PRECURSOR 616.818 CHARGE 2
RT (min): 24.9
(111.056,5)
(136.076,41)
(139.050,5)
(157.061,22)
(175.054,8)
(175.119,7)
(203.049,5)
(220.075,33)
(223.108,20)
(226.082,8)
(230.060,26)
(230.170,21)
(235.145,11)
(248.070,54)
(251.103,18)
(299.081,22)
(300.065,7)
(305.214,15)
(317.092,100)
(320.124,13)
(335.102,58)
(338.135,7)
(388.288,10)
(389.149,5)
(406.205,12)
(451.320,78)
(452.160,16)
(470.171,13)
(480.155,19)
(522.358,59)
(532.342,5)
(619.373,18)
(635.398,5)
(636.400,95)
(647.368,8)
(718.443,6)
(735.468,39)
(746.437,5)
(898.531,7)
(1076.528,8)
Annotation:
ion	m/z
y(1) +K[TMTpro]	451.32
y(2) +A	522.36
y(3) +N	636.40
y(4) +V	735.47
y(5) +Y	898.53
b(2) +C[Carbamidomethyl]S	248.07
b(3) +S	335.10
y(3)-17	619.37
y(4)-17	718.44
b(2)-18	230.06
b(3)-18	317.09
b(4)-18	480.16
a(2)	220.08
internal-SY-28	223.11
internal-SY	251.10
internal-SSY-18	320.12
internal-SSY	338.14
imm(Y)	136.08
cleaved tag	305.21
ID: C[Carbamidomethyl]SSYVNAK[TMTpro] (99%)
Monoisotopic mass: 1231.6192 Da | Matched intensity: 77% | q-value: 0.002 | Order not shown by the fragments: C1-S2

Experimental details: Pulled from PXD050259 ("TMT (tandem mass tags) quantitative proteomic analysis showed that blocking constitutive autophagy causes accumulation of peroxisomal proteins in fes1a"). Sample species: Arabidopsis thaliana. The digesting enzyme was trypsin. Instrument = Q Exactive HF; fragmentation = HCD.